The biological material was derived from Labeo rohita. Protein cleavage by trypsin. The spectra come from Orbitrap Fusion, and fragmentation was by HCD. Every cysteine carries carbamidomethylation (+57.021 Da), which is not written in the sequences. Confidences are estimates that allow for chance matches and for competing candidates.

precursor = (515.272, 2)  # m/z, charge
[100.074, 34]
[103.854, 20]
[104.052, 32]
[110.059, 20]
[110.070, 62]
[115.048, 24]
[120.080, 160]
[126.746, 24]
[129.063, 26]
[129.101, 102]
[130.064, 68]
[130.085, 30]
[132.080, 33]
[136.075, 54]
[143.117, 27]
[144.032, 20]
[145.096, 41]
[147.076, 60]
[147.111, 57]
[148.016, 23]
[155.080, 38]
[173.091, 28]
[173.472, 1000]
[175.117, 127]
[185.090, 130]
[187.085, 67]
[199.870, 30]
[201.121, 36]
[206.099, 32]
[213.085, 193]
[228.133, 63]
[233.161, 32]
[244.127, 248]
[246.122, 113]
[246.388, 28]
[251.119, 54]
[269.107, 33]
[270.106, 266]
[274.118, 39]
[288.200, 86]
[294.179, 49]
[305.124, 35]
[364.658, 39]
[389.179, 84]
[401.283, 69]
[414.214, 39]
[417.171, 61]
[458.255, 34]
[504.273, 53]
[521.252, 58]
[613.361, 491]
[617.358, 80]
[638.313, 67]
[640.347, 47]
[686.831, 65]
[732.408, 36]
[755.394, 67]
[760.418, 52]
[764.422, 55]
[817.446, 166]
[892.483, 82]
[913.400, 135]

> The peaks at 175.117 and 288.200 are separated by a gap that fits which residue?
The distance between the peaks is 113.083, which fits the residue mass of leucine or isoleucine (L/I), 113.084.

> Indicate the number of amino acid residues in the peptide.
9 residues in total.

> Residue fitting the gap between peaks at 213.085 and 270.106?
Here the gap is 57.021, a match for glycine (G) with its residue mass of 57.021.

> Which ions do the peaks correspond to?
175.117: y_1 +R; 288.200: y_2 +I; 401.283: y_3 +I; 613.361: y_5 +PD; 817.446: y_7 +GF; 213.085: b_2 +DP; 270.106: b_3 +G; 417.171: b_4 +F; 185.090: a_2; 389.179: a_4; 120.080: Imm-F

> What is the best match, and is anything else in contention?
1. DPGFPDIIR, 0.99

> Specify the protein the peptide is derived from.
Transmembrane 9 superfamily member (ROHU_013196, A0A498LA46), residues 99 to 107; the same sequence is also encoded elsewhere (other genes: 1).

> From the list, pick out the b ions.
b2, b3 and b4.

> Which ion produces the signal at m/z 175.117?
The ion at m/z 175.117 is y_1, corresponding to the last residue (R), charge 1+.

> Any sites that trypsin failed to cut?
No, none.